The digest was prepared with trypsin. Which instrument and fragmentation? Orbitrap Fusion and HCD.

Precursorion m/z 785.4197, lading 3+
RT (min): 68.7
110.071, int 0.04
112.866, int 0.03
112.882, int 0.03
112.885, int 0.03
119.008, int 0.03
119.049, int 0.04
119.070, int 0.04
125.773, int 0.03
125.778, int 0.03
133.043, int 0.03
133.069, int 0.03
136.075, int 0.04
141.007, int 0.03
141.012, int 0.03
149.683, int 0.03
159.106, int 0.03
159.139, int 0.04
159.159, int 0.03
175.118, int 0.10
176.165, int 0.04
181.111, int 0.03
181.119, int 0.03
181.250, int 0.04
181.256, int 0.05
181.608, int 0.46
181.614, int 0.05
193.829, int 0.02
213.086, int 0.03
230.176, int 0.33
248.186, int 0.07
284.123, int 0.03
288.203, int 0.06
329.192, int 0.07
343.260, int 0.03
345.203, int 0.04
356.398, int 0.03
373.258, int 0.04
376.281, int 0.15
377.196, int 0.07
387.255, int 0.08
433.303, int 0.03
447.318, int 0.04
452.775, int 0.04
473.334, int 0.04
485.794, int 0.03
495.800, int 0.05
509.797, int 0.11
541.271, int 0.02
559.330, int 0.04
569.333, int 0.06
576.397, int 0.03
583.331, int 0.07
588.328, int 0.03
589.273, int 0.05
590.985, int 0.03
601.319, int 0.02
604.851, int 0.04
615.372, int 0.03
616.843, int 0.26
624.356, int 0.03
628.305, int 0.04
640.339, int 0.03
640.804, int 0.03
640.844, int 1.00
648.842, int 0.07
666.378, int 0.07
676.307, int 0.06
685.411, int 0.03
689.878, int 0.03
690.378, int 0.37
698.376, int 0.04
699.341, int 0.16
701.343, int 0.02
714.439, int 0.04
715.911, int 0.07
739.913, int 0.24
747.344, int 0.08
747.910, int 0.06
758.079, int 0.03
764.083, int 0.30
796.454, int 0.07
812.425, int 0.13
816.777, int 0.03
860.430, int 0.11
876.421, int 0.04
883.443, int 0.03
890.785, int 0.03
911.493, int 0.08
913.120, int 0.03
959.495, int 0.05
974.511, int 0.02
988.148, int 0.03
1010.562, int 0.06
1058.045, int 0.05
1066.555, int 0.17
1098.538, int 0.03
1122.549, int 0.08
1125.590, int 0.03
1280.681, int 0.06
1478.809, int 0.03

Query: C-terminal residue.
Arginine, i.e. R.

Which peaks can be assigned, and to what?
175.118 is y1, 387.255 is b3^2, 452.775 is b4^2, 509.797 is b5^2, 583.331 is b6^2, 640.844 is b7^2, 690.378 is b8^2, 739.913 is b9^2, 764.083 is precursor-CH4SO^3, 796.454 is b10^2, 876.421 is y8, 1280.681 is b7, 1478.809 is b9

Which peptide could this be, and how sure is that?
(+229.16)-K(+229.16)GEMNFDVVIASPDAM(+15.99)R
Probability correct: 0.90